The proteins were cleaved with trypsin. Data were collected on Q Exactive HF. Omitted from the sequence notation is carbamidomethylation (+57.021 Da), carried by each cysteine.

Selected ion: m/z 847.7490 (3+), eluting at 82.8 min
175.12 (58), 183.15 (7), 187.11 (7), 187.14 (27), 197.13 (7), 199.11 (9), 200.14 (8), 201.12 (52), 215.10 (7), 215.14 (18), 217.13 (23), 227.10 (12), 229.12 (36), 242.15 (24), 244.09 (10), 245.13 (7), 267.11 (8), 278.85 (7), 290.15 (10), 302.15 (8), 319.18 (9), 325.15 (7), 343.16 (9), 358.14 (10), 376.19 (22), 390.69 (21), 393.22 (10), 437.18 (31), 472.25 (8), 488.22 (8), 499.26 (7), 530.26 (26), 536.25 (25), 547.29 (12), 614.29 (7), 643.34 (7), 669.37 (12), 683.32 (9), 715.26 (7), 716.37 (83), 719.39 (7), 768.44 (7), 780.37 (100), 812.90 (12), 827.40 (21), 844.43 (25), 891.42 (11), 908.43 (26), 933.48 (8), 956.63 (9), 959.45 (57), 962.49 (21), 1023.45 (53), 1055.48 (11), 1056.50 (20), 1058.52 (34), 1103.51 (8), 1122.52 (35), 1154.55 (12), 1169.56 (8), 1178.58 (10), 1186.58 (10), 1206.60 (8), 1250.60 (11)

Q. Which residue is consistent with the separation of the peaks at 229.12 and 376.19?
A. Between the peaks lies a gap of 147.07, matching phenylalanine (F), for which the residue mass is 147.07.

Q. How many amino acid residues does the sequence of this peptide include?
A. 22 residues.

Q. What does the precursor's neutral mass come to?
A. First m/z − 1.00728, then × 3: 2540.225 Da.

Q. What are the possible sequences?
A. DLFK[+43.0058]LDTGSGTLQVDQPFVM[+15.9949]DR 90%

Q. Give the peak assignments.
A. y1 at 175.12 | int. VD-CO at 187.11 | int. TL-CO at 187.14 | int. TL-H2O at 197.13 | a2 at 201.12 | int. VD at 215.10 | int. TL at 215.14 | int. PF-CO at 217.13 | b2 at 229.12 | int. LQ at 242.15 | int. DQ at 244.09 | int. PF at 245.13 | y2 at 290.15 | int. FK[+43.0058] at 319.18 | int. QVD at 343.16 | b3 at 376.19 | y6++ at 390.69 | y3 at 437.18 | y4-CH4SO at 472.25 | int. DQPF at 488.22 | b4-NH3 at 530.26 | y4 at 536.25 | b4 at 547.29 | b5-NH3 at 643.34 | y5 at 683.32 | y6-CH4SO at 716.37 | y6 at 780.37 | y7-CH4SO at 844.43 | y7-NH3 at 891.42 | y7 at 908.43 | b8 at 933.48 | y8 at 1023.45 | y9-CH4SO at 1058.52 | y9 at 1122.52 | b11 at 1178.58 | y10-CH4SO at 1186.58 | y10 at 1250.60

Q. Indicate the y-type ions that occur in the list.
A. y1, y2, y3, y4, y5, y6, y7, y8, y9 and y10.

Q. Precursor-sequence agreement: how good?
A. The calculated m/z comes out at 847.7478, for an error of +1.4 ppm.